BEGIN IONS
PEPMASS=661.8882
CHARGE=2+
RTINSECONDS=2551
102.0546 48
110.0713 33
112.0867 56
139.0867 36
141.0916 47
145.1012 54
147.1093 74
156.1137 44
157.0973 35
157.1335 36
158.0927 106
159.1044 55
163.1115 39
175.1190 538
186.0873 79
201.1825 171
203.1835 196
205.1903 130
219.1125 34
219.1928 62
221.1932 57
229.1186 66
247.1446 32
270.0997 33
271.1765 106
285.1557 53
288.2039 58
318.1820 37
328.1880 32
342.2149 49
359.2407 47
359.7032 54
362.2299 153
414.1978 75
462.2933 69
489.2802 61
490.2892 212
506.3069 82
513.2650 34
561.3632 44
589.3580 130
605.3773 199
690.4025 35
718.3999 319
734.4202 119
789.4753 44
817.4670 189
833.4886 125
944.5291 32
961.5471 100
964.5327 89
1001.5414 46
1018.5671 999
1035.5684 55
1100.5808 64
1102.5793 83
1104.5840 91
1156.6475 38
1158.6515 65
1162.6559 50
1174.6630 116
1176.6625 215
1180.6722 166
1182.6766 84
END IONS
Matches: {"(+304.21)-GQVEVFALR": "firm, 99%"}
Mods: an iTRAQ 8-plex tag on the N-terminus | Chemical formula: C53[13C]7H99N16[15N]O16 | Share of listed intensity explained: 64% | Bond coverage: 8 of 8 | Neutral mass: 1321.762 Da | Order not fixed by the main ion series: none
Interpreted peaks: 102.0546 immonium E, 112.0867 immonium R-NH3, 158.0927 y1-NH3+, 175.1190 y1+, 219.1125 internal FA, 229.1186 internal VE, 247.1446 internal VF, 271.1765 y2-NH3+, 288.2039 y2+, 318.1820 internal VFA, 328.1880 internal VEV, 342.2149 y3-NH3+, 359.2407 y3+, 362.2299 b1+, 462.2933 a2+, 489.2802 y4-NH3+, 490.2892 b2+, 506.3069 y4+, 561.3632 a3+, 589.3580 b3+, 605.3773 y5+, 690.4025 a4+, 718.3999 b4+, 734.4202 y6+, 789.4753 a5+, 817.4670 b5+, 833.4886 y7+, 944.5291 y8-NH3+, 961.5471 y8+, 964.5327 b6+, 1018.5671 b7-NH3+, 1035.5684 b7+

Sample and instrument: The sample was sourced from Capra hircus. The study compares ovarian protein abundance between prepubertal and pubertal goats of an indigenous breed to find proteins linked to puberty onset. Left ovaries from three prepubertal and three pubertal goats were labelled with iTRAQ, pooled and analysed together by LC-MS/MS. Conditions of this sample: strain: Anhui white goat; material: ovary; itraq mix: prepubertal and pubertal ovaries. The protease here was trypsin. Instrument for these spectra: Q Exactive HF.